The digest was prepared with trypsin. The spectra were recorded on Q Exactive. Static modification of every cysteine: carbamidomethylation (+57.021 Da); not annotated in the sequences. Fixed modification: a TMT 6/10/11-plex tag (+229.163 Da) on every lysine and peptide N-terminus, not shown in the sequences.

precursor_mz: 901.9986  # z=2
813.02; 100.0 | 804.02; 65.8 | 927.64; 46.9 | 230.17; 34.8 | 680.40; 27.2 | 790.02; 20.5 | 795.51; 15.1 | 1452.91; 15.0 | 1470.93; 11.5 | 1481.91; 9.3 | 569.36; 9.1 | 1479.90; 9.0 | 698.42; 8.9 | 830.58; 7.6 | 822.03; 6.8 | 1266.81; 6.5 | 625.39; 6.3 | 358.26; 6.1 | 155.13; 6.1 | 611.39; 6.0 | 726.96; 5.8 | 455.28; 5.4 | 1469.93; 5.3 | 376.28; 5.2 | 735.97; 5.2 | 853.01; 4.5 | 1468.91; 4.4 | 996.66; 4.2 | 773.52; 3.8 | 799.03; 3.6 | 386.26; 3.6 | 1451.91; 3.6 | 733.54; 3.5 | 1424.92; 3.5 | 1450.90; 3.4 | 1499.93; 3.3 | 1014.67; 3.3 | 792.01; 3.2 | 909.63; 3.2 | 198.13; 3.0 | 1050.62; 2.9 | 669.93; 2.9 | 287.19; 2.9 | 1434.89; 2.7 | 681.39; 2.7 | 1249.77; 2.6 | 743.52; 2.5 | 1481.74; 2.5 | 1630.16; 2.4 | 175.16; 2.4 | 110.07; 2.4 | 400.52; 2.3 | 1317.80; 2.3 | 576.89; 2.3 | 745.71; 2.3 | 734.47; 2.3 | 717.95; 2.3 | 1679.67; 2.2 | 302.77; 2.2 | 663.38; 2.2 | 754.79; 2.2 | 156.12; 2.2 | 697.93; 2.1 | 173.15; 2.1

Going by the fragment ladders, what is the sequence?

Precursor (2+) at m/z 901.9986: neutral mass 1801.983 Da.

y ladder as read from the C-terminus, with water plus a proton (19.018) as the base:
y1 376.28: +357.26 = K(+229.16)
y2 733.54: +357.26 = K(+229.16)
y3 830.58: +97.04 = P
y4 927.64: +97.06 = P
Between the last y ion and the whole peptide (MH+): 875.35 = unidentified residues

Here is the b series, read from the N-terminus and starting from a proton (1.007):
b1 287.19: +286.18 = G with the terminal +229.16
b2 386.26: +99.07 = V

Joining the ladders at b 386.26 and y 927.64: 490.10 = unidentified residues

Putting the steps together: GV[490.10 Da]PPKK. This is not a full sequence.

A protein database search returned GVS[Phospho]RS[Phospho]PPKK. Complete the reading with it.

S[Phospho]RS[Phospho] weighs 490.098, for the gap of 490.10.
Calculated mass 1801.983 Da; observed 1801.983 Da.

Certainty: 0.99
Fragment matches:
| m/z | ion |
|---|---|
| 230.17 | intact tag |
| 287.19 | b1 |
| 358.26 | a2 |
| 376.28 | y1 |
| 386.26 | b2 |
| 455.28 | b3-H3PO4 |
| 576.89 | y6-H3PO4(2+) |
| 611.39 | b4-H3PO4 |
| 733.54 | y2 |
| 830.58 | y3 |
| 853.01 | parent-H3PO4(2+) |
| 909.63 | y4-H2O |
| 927.64 | y4 |
| 996.66 | y5-H3PO4 |